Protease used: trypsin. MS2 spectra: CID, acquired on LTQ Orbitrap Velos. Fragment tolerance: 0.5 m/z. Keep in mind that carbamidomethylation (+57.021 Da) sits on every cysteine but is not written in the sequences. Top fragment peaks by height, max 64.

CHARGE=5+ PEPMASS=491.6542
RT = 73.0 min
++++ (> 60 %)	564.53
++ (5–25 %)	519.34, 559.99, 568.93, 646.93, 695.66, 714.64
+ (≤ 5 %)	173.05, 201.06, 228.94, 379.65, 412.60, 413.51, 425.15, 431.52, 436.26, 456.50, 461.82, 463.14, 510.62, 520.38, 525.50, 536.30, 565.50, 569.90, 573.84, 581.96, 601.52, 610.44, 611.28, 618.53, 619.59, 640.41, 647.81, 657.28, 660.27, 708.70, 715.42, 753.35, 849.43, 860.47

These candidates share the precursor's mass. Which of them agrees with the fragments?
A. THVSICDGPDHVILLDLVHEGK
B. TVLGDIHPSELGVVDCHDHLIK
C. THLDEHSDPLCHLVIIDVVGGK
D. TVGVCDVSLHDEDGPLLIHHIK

Answer: B
Matched b and y ions by option: 7 for A, 19 for B, 3 for C and 6 for D.

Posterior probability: 0.99
Assigned peaks: {"173.05": "a2", "201.06": "b2", "461.82": "y7^2", "519.34": "y8^2", "525.50": "b10^2", "568.93": "y9^2", "610.44": "b12^2", "618.53": "y10^2", "646.93": "y11^2", "714.64": "y19^3"}